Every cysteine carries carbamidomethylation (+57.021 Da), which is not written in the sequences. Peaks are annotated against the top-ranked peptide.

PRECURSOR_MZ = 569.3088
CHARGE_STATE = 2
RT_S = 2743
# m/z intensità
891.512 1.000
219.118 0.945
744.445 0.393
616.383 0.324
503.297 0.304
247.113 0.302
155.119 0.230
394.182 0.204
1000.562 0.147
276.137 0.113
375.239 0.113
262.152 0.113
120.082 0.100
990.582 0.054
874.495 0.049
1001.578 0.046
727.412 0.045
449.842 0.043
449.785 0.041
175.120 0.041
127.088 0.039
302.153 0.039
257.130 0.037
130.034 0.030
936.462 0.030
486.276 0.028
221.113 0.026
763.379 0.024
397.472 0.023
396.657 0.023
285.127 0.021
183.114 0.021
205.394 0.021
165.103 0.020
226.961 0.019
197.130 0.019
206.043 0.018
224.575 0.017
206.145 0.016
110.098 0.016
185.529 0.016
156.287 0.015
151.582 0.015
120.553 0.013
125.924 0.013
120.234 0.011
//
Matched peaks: y7 (891.51); a2 (219.12); y6 (744.45); y5 (616.38); y4 (503.30); b2 (247.11); b3 (394.18); int(FQ) (276.14); y3 (375.24); y2 (262.15); immonium F (120.08); y8 (990.58); y6-NH3 (727.41); y1 (175.12); y4-NH3 (486.28); b6 (763.38); b2-CH4SO (183.11)
Best match: M[Oxidation]VFQIQISR
Estimated probability: 99%
Molecular formula: C50H84N14O14S
Monoisotopic mass: 1136.6012 Da
Share of listed intensity explained: 80%
Bonds covered: 8 of 8
Observed mass: 1136.603 Da
Order not fixed by the main ion series: none

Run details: Species: Homo sapiens. Digestion of the proteins employed trypsin. Fragmentation type: HCD.